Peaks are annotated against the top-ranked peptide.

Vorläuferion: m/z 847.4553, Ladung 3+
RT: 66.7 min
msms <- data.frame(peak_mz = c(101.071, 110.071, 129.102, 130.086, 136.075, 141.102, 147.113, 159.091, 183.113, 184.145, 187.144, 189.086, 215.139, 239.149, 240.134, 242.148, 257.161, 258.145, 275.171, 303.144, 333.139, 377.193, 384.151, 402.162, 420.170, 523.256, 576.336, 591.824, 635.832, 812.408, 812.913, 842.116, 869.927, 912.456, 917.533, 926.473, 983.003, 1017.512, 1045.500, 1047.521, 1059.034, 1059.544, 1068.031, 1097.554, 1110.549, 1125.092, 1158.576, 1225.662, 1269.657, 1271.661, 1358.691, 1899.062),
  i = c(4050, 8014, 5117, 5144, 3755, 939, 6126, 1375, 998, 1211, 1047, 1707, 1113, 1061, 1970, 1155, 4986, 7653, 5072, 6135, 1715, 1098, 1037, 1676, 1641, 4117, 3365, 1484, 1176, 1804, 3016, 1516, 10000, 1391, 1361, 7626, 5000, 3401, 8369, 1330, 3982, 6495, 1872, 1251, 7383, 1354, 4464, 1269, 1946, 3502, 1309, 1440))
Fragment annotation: 147.11 y1; 275.17 y2; 576.34 y5; 917.53 y8; 591.82 y10++; 1269.66 y11; 1045.50 b8; 523.26 b8++; 1158.58 b9; 1271.66 b10; 1358.69 b11; 812.41 b13++; 869.93 b14++; 926.47 b15++; 983.00 b16++; 129.10 y1-H2O; 130.09 y1-NH3; 257.16 y2-H2O; 258.15 y2-NH3; 303.14 b2-NH3; 1017.51 b17-H2O++; 1068.03 b18-H2O++; 1125.09 b19-NH3++; 187.14 internal TL-CO; 189.09 internal ST; 215.14 internal TL; 242.15 internal IQ; 101.07 Q immonium; 110.07 H immonium; 136.08 Y immonium; 812.91 b13++ isotope
ID: YRPQTLND[Carbamidomethyl]LISHQDILSTIQK (0.50); [Carbamidomethyl]-YRPQTLNDLISHQDILSTIQK (0.15); something else (0.35)
Positional isomers that this scan does not fully resolve.

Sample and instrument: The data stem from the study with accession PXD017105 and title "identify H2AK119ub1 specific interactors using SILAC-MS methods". The sample was taken from Homo sapiens. Conditions of this sample: strain: HEK293T; material: nuclear extract pull-down; extract: mononucleosome pull-down, in-gel digest; bait: H2AK119ub1 mononucleosome and unmodified H2A mononucleosome mixed. Digestion: trypsin. Setup: Q Exactive, HCD.